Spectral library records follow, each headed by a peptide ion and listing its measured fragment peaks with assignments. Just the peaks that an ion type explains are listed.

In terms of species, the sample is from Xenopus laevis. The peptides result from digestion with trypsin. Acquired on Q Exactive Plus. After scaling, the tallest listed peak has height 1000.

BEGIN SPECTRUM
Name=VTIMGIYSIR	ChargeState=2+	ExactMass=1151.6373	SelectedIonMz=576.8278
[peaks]
86.097 <1000> = Imm-L/I, 136.075 <92> = Imm-Y, 173.128 <195> = a2+,
175.118 <202> = y1+, 201.123 <240> = b2+, 296.195 <237> = b3-H2O+,
538.297 <72> = y4+, 708.404 <340> = y6+, 839.435 <361> = y7+,
952.516 <182> = y8+
END SPECTRUM
Match probability: 99%

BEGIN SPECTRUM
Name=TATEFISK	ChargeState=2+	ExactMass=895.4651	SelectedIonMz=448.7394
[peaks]
74.061 <507> = a1+, 84.045 <64> = Imm-E-H2O, 84.081 <84> = Imm-K-NH3,
86.097 <114> = Imm-L/I, 120.081 <63> = Imm-F, 129.102 <104> = y1-H2O+,
145.097 <1000> = a2+, 147.113 <105> = y1+, 173.092 <368> = b2+,
216.133 <68> = y2-H2O+, 234.144 <318> = y2+, 347.227 <105> = y3+,
378.165 <230> = TEF internal, 389.211 <64> = y7-H2O++, 494.297 <153> = y4+,
623.337 <72> = y5+, 724.385 <241> = y6+
END SPECTRUM
Match probability: 99%